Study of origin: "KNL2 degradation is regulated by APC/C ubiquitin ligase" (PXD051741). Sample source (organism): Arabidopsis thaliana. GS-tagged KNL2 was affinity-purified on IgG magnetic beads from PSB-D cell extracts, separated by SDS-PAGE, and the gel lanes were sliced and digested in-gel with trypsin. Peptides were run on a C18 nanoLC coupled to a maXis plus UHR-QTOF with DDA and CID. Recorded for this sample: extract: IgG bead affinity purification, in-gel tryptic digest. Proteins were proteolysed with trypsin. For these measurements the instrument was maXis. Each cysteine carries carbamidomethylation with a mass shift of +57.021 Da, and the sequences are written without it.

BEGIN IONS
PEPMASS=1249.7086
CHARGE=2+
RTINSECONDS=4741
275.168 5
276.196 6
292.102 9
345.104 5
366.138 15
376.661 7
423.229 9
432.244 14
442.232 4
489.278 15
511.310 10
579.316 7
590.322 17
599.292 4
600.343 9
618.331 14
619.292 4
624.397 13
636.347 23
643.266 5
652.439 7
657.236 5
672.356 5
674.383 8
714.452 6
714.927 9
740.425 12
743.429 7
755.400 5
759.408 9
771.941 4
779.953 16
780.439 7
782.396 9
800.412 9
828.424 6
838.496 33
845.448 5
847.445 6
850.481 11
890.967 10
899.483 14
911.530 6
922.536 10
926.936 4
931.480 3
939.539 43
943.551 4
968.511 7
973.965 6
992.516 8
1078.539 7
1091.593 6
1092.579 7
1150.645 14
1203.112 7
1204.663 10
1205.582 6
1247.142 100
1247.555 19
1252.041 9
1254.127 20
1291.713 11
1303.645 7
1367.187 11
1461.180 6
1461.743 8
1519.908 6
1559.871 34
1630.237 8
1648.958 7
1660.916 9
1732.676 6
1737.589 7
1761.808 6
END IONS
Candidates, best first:
1) (+42.01)-ELLLLDVTPLSLGIETLGGVFTR 0.40
Neutral mass: 2497.403 Da
Annotated peaks: [(939.539, "b8"), (1559.871, "y15"), (838.496, "b7"), (636.347, "y6"), (618.331, "y6-H2O"), (624.397, "b5"), (850.481, "y8"), (511.310, "b4"), (1660.916, "y16"), (423.229, "y3"), (579.316, "y5"), (1648.958, "b15"), (780.439, "y15^2"), (1519.908, "b14"), (771.941, "y15-NH3^2")]